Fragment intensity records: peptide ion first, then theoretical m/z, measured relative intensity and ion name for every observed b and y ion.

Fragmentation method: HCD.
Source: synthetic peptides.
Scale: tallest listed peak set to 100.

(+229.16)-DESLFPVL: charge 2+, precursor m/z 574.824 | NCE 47
132.1019 3 y_1
231.1703 8 y_2
328.2231 5 y_3
345.1971 19 b_1
474.2397 39 b_2
561.2718 100 b_3
674.3558 67 b_4
821.4243 14 b_5

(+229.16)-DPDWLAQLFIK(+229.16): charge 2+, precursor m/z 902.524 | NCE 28
345.1971 100 b_1
376.2757 57 y_1
442.2499 2 b_2
489.3598 22 y_2
557.2769 99 b_3
636.4282 32 y_3
730.4291 7 y_10++
743.3562 17 b_4
749.5123 23 y_4
856.4402 33 b_5
877.5709 21 y_5
927.4774 21 b_6
948.6080 30 y_6
1055.5359 16 b_7
1061.6920 16 y_7
1168.6200 20 b_8
1247.7714 46 y_8
1315.6884 13 b_9
1428.7725 16 b_10
1459.8511 43 y_10

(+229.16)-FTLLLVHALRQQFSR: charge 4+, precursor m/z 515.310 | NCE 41
175.1190 15 y_1
262.1510 4 y_2
377.2386 14 b_1
381.5441 34 y_9+++
409.2194 5 y_3
411.2225 2 y_6++
414.5669 3 y_10+++
467.7645 15 y_7++
478.2863 53 b_2
503.2831 66 y_8++
537.2780 4 y_4
571.8125 100 y_9++
591.3704 89 b_3
621.3467 51 y_10++
665.3365 9 y_5
677.8887 33 y_11++
704.4544 72 b_4
734.4308 10 y_12++
790.9728 1 y_13++
817.5385 22 b_5
841.4966 2 y_14++
916.6069 3 b_6

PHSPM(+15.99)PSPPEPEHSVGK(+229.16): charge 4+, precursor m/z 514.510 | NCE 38
235.1190 25 b_2
283.6232 17 b_5++
322.1510 12 b_3
375.6656 5 b_7++
376.2757 13 y_1
378.7319 10 y_5++
419.2037 5 b_4
433.2972 24 y_2
435.9049 5 y_10+++
443.2532 4 y_6++
491.7796 29 y_7++
532.3656 12 y_3
556.3009 4 y_8++
566.2391 30 b_5
604.8273 23 y_9++
619.3976 23 y_4
653.3536 100 y_10++
696.8697 2 y_11++
745.3961 2 y_12++
756.4565 8 y_5
885.4991 12 y_6
982.5519 12 y_7
1111.5945 2 y_8